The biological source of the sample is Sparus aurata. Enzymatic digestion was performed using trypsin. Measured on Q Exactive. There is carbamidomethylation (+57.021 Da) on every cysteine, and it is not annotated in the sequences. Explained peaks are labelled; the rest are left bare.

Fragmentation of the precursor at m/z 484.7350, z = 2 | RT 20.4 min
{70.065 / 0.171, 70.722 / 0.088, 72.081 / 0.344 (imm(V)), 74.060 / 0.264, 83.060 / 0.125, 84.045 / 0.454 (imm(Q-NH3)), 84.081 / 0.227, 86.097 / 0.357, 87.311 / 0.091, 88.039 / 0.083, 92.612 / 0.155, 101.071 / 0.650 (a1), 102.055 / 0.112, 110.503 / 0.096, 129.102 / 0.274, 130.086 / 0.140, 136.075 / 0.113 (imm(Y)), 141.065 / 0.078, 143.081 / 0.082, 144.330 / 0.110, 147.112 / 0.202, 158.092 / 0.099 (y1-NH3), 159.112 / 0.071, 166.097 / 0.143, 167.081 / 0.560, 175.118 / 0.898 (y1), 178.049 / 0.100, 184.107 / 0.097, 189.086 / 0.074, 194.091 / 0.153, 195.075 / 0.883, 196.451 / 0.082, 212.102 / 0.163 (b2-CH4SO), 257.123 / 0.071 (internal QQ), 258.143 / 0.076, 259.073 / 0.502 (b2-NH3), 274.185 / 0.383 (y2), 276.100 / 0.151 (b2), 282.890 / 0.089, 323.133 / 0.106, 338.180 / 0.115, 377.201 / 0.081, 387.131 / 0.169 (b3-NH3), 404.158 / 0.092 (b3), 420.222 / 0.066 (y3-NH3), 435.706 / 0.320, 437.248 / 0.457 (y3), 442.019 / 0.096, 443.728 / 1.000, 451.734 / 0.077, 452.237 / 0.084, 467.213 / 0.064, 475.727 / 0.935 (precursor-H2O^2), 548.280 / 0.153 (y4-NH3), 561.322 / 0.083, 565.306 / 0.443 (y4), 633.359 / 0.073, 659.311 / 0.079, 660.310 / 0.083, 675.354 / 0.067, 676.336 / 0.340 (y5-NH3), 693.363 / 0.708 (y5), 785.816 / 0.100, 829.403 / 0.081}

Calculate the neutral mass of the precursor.
It comes to 967.455 Da, via (m/z − 1.00728) × 2.

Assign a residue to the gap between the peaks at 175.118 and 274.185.
The spacing comes out at 99.067. That corresponds to valine (V), residue mass 99.068.

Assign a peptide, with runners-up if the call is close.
{"QM[Oxidation]QQYVR": 0.99}

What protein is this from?
Testin (TES, A0A671V1X9), residues 250 to 256.

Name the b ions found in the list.
b2 and b3.